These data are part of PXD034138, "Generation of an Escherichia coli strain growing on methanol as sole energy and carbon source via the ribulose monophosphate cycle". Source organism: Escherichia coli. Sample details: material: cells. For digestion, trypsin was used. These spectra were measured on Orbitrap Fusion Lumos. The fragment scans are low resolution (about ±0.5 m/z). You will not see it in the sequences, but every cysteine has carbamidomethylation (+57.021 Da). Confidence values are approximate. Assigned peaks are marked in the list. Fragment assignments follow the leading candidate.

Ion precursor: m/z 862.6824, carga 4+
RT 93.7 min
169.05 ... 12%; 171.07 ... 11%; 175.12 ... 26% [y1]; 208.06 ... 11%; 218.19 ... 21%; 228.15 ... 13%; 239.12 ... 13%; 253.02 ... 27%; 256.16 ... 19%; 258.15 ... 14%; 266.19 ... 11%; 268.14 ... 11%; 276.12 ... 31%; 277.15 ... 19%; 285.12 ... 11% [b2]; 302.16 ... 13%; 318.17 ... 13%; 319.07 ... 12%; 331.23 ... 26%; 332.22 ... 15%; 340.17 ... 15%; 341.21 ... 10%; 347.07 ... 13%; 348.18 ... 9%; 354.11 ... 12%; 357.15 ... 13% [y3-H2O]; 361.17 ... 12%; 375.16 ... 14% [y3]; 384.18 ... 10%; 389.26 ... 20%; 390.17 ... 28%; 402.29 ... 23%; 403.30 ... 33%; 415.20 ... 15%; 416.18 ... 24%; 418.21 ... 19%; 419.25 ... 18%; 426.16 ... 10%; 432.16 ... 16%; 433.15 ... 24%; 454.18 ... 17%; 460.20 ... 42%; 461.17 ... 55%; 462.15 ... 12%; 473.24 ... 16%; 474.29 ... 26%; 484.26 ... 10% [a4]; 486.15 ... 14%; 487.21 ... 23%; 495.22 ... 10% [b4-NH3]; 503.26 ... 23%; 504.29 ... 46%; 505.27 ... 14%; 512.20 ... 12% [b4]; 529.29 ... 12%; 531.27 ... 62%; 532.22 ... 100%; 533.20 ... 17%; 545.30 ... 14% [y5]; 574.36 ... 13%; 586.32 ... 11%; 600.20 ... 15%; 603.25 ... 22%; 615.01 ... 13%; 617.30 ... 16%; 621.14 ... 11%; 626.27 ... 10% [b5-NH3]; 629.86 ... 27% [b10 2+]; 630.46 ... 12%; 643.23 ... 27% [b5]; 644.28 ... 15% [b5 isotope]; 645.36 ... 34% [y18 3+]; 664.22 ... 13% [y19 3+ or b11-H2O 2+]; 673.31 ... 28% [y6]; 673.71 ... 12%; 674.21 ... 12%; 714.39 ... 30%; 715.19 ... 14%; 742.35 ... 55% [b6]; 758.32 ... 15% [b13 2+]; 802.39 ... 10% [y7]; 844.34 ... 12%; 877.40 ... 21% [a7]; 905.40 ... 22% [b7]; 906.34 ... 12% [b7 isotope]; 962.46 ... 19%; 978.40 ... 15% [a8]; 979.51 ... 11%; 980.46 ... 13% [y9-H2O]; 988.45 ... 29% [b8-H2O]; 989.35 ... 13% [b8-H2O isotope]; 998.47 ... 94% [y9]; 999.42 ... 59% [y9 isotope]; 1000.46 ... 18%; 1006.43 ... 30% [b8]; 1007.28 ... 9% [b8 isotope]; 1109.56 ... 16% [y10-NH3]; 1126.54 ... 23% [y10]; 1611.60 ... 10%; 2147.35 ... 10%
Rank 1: QRQVMVYTHDSIGLGEDGPTHQPVEQVASLR
Chance of being right: 0.98
Chemical formula: C147H235N45O49S
Monoisotopic mass: 3446.7001 Da
Intensity explained: 34%
Bond coverage: 15 of 30
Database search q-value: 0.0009
Organism: Escherichia coli
Observed mass: 3446.700 Da
Order not fixed by the main ion series: Q1-R2, Q3-V4, H9-D10, S11-G13, L14-H21, P23-V24, V27-A28, S29-L30